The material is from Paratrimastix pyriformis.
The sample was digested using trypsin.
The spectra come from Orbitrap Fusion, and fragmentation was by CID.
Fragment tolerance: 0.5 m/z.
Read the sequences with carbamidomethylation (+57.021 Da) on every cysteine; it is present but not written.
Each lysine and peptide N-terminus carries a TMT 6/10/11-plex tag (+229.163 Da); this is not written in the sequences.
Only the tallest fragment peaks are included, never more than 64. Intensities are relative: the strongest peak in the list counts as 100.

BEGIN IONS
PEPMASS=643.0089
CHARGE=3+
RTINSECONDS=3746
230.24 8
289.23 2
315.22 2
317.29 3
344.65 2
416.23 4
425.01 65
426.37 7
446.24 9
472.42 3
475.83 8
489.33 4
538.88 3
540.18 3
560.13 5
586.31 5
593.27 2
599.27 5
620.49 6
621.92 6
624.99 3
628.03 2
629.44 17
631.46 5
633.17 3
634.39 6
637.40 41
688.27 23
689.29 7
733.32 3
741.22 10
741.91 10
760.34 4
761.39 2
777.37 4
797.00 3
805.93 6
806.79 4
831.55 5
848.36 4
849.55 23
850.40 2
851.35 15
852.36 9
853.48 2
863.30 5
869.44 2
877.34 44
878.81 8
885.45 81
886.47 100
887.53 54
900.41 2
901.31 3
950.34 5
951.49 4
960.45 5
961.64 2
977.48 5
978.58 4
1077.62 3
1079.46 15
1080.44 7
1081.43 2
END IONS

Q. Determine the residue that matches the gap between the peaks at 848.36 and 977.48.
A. Taking the difference yields 129.12, in agreement with glutamate (E), residue mass 129.04.

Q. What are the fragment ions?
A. 425.01 y5 2+, 877.34 b11 2+, 637.40 precursor-H2O 3+, 688.27 b4, 629.44 y3-NH3, 851.35 b5, 1079.46 b7, 741.22 y10 2+, 852.36 b5 isotope, 446.24 b2, 1080.44 b7 isotope, 805.93 y11 2+, 620.49 y8 2+, 950.34 b6, 977.48 y6, 560.13 b3, 489.33 y6 2+, 951.49 b6 isotope, 848.36 y5, 777.37 y4, 317.29 b1, 538.88 y7 2+, 289.23 a1

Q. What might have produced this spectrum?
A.
  SENQYVEAMNKR [near certain]

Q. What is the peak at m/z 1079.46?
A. The ion observed at m/z 1079.46 is b7. It represents the first 7 residues (SENQYVE), charge 1+.